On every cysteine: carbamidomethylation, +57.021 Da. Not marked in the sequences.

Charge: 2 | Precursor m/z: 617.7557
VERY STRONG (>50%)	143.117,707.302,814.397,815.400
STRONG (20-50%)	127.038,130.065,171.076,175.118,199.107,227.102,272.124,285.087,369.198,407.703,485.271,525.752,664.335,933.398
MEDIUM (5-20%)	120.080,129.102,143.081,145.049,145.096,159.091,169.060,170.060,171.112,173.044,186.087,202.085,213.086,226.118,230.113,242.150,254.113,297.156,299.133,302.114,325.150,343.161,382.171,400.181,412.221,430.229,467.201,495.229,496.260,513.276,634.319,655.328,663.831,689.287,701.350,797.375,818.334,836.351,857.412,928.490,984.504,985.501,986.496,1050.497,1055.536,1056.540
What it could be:
* WDPEPN(deam)CTSK, 0.75
Identified fragments: [(129.102, "y1-18"), (159.091, "imm W"), (302.114, "b2"), (467.201, "y8^2+"), (495.229, "y4"), (689.287, "y6-18"), (707.302, "y6"), (818.334, "y7-18"), (836.351, "y7"), (933.398, "y8")]

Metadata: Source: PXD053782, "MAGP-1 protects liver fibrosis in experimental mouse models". The specimen is from Mus musculus. Conditions of this sample: material: liver extracellular matrix scaffold; genotype: wild type (Mfap2+/+ littermate); treatment: carbon tetrachloride (CCl4) injection; time: 8 weeks of CCl4; extract: decellularized insoluble matrix, in-solution digest. The peptides come from proteins digested with trypsin. Instrument: LTQ Orbitrap Elite, HCD.